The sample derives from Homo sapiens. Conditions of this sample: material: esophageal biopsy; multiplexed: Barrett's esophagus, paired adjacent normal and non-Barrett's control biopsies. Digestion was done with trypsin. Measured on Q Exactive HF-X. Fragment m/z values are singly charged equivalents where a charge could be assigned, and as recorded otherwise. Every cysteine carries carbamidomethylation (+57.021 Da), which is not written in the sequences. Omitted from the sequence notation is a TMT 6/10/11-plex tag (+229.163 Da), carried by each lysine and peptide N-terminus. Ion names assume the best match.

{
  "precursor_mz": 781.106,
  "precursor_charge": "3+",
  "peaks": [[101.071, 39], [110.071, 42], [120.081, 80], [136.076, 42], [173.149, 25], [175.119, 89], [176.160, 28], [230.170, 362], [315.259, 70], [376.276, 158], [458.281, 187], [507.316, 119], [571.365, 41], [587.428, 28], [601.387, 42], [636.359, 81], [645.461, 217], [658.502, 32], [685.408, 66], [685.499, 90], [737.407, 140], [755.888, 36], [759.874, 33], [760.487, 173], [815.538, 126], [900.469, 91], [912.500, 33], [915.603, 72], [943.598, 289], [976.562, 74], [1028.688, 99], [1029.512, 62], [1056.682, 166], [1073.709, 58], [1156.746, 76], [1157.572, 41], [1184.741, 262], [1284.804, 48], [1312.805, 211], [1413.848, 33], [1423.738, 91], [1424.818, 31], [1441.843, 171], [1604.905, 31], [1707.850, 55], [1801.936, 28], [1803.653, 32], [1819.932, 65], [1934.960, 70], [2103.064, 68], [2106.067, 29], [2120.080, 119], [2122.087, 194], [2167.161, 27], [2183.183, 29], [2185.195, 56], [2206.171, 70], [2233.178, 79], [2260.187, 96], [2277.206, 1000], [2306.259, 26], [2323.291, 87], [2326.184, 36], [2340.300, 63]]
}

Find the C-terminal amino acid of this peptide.
Residue: lysine (K).

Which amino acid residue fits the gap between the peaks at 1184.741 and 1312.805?
Peak-to-peak difference 128.064; matches glutamine (Q), residue mass 128.059.

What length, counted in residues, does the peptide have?
Peptide length = 13 residues.

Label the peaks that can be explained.
y1+ +K	376.276
y2+ +M	507.316
y3+ +E	636.359
y4+ +T	737.407
y5+ +Y	900.469
y6+ +E	1029.512
y7+ +Q	1157.572
b1+ +K	587.428
b3+ +VE	815.538
b4+ +Q	943.598
b5+ +L	1056.682
b6+ +Q	1184.741
b7+ +Q	1312.805
b8+ +E	1441.843
b9+ +Y	1604.905
b8-NH3+	1424.818
a2+	658.502
a4+	915.603
a5+	1028.688
a6+	1156.746
a7+	1284.804
a8+	1413.848
immonium Q	101.071
immonium Y	136.076
cleaved tag	230.170

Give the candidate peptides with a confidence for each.
KVEQLQQEYTEMK, 0.99

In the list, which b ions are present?
b1, b3, b4, b5, b6, b7, b8 and b9.

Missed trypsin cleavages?
1, after K1.